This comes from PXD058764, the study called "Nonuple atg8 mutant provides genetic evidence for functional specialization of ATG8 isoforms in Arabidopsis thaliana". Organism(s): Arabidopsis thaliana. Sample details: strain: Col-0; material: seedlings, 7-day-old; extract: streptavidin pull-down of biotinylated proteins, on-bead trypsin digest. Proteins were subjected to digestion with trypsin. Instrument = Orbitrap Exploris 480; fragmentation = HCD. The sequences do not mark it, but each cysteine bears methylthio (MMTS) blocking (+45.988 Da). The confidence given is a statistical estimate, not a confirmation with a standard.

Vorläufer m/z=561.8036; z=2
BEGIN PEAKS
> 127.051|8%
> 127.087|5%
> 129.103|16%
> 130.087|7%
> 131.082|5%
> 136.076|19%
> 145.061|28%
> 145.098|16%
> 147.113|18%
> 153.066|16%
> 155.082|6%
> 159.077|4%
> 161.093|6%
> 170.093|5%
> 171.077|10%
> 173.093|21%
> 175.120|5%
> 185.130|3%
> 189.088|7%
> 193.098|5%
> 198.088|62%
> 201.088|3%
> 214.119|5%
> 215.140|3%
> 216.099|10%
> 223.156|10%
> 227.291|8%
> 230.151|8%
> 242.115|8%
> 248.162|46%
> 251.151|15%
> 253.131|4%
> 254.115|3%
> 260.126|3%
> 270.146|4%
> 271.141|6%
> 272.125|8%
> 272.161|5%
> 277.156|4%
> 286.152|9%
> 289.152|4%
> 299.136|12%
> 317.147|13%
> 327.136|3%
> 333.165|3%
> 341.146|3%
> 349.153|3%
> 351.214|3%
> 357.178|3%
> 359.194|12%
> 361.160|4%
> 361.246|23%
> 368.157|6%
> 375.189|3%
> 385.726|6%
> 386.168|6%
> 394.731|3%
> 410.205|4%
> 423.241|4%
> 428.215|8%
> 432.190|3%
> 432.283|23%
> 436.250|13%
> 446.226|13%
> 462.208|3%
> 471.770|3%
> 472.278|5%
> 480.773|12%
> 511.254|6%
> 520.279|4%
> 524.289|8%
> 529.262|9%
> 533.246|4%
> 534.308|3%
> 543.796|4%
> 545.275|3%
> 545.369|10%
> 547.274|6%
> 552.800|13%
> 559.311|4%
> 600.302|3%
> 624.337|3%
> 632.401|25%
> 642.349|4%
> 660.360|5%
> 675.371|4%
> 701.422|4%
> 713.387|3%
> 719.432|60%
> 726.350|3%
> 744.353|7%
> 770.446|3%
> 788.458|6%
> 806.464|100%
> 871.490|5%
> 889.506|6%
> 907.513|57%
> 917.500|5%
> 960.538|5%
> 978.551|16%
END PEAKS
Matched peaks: 147.113: y1 +K | 248.162: y2 +T | 361.246: y3 +I | 432.283: y4 +A | 545.369: y5 +L | 632.401: y6 +S | 719.432: y7 +S | 806.464: y8 +S | 907.513: y9 +T | 978.551: y10 +A | 145.061: b2 +GS | 216.099: b3 +A | 317.147: b4 +T | 129.103: y1-H2O | 130.087: y1-NH3 | 230.151: y2-H2O | 701.422: y7-H2O | 351.214: y7-H2O(2+) | 788.458: y8-H2O | 394.731: y8-H2O(2+) | 889.506: y9-H2O | 960.538: y10-H2O | 480.773: y10-H2O(2+) | 524.289: y11-H2O(2+) | 127.051: b2-H2O | 198.088: b3-H2O | 299.136: b4-H2O | 386.168: b5-H2O | 744.353: b9-H2O | 289.152: a4 | 552.800: parent-H2O(2+) | 131.082: int. SA-CO | 145.098: int. AT-CO | 155.082: int. AT-H2O | 159.077: int. SA | 161.093: int. TS-CO | 171.077: int. TS-H2O | 173.093: int. AT | 185.130: int. LA | 189.088: int. TS | 215.140: int. IT | 242.115: int. SAT-H2O | 260.126: int. SAT | 272.161: int. SLA | 359.194: int. SSLA | 375.189: int. SSSL
Ranking:
1. GSATSSSLAITK (prob. 99%)
Molecular formula: C46H83N13O19
Intensity explained: 71%
Bond coverage: 10 of 11
Observed mass: 1121.593 Da
Peptide ends: one end was not made by the enzyme
Residues the ladder does not order: G1-S2